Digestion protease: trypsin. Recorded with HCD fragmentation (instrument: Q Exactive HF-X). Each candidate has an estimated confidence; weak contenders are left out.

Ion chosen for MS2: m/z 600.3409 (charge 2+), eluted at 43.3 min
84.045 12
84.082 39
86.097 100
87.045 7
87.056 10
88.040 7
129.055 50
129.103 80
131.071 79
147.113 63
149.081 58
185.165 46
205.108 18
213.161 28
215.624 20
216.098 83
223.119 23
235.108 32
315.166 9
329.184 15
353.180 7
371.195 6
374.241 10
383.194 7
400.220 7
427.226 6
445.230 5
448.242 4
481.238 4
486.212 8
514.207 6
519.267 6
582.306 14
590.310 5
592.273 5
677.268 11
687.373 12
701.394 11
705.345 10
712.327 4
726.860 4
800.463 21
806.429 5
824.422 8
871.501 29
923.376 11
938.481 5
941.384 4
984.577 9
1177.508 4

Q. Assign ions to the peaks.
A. 147.11 y(1) +K; 374.24 y(3) +LN; 701.39 y(6) +NNV; 800.46 y(7) +V; 871.50 y(8) +A; 984.58 y(9) +I; 216.10 b(2) +TN; 329.18 b(3) +I; 400.22 b(4) +A; 129.10 y(1)-H2O; 383.19 b(4)-NH3; 84.08 imm. K-NH3; 86.10 imm. L/I; 87.06 imm. N

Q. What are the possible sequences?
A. TNIAVNNVLNK
Confidence: 0.99
Runners-up: n/a